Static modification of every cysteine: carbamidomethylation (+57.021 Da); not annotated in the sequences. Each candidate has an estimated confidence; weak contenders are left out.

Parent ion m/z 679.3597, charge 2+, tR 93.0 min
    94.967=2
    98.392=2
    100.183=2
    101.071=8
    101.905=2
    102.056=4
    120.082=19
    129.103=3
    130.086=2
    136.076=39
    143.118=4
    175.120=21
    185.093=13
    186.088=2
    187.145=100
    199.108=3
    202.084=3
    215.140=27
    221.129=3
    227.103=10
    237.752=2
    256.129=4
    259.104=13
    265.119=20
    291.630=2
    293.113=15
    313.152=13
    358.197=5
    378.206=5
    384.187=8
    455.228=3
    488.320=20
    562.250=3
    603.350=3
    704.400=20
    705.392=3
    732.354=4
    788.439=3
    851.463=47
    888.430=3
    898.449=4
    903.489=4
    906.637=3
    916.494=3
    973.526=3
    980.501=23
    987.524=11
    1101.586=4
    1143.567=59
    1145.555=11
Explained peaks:
175.120	y1 +R
488.320	y4 +TVI
603.350	y5 +D
704.400	y6 +T
851.463	y7 +F
980.501	y8 +E
1143.567	y9 +Y
215.140	b2 +TI
378.206	b3 +Y
187.145	a2
265.119	internal YE-CO
293.113	internal YE
102.056	imm(E)
120.082	imm(F)
136.076	imm(Y)
Candidate: TIYEFTDTVIR (confident)
PTMs: none | Calculated mass: 1356.6925 Da | Error: +9.1 ppm | Explained intensity: 71% | Backbone bonds with an ion: 7 of 10 | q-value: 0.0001 | Protein match: [Pyruvate dehydrogenase (acetyl-transferring)] kinase isozyme 1, mitochondrial (Pdk1, Q8BFP9) | Location: 134-144

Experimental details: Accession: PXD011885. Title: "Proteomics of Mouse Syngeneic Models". Species sampled: Mus musculus. Digestion: trypsin. Which instrument and fragmentation? Q Exactive and HCD.